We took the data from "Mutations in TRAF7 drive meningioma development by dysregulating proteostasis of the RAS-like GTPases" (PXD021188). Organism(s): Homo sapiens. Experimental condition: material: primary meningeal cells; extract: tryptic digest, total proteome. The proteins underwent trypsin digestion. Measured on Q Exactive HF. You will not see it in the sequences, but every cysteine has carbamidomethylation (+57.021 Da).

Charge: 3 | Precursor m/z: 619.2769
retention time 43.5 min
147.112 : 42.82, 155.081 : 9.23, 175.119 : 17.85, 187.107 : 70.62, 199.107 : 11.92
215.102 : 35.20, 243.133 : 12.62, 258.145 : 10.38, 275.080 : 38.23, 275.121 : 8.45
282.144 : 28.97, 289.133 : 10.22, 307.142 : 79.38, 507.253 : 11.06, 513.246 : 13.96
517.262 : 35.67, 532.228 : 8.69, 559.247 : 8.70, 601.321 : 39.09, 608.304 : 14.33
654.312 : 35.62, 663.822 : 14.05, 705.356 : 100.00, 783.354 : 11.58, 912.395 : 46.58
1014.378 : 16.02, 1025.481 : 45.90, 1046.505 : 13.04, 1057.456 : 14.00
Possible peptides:
1. NCNFHHGFHPTTVCK (very high, 99%)
Mods: only the fixed ones
Molecular formula: C80H114N26O22S2
Calculated mass: 1854.8042 Da
Mass error: +2.5 ppm
Backbone bonds with an ion: 7 of 14
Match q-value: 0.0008
Protein: Mothers against decapentaplegic homolog 5 (SMAD5, Q99717)
Protein positions: 359-373
Protein's organism: Homo sapiens
Precursor neutral mass: 1854.809 Da
Order not fixed by the main ion series: N1-C2, N3-H6, G7-H9, T12-V13
Assigned peaks: 147.112 (y1), 307.142 (y2), 507.253 (y4), 608.304 (y5), 705.356 (y6), 1046.505 (y9), 275.080 (b2), 289.133 (y2-H2O)